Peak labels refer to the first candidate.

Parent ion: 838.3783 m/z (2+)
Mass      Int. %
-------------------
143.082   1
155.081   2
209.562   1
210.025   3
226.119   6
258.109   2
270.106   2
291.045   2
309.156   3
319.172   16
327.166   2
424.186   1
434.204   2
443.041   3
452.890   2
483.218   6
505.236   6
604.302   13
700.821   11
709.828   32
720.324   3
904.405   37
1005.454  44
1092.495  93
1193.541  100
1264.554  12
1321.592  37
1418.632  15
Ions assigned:
319.17,y3
434.20,y4
505.24,y5
604.30,y6
904.41,y9
1005.45,y10
1092.50,y11
1193.54,y12
1264.55,y13
1321.59,y14
1418.63,y15
709.83,y15^2
143.08,b2
258.11,b3
483.22,b6
700.82,y15-H2O^2
155.08,int(PG)
226.12,int(PGA)
270.11,int(DPG)
327.17,int(PGAT)
What it could be:
#1 AADPGATSTGQDVADGSR, 99%
Calculated mass: 1674.7445 Da | Precursor mass error: -1.5 ppm | Intensity explained: 96% | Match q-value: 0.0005 | Protein: Uncharacterized protein (CHLRE_08g358559v5, A0A2K3DG83) | Organism: Chlamydomonas reinhardtii | Precursor neutral mass: 1674.742 Da

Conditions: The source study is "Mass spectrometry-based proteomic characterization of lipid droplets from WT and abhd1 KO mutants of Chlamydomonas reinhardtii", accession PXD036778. The sample originates from Chlamydomonas reinhardtii. Sample details: material: isolated lipid droplets; treatment: nitrogen starvation; genotype: abhd1-2 knockout. The digesting enzyme was trypsin. Run on Q Exactive HF.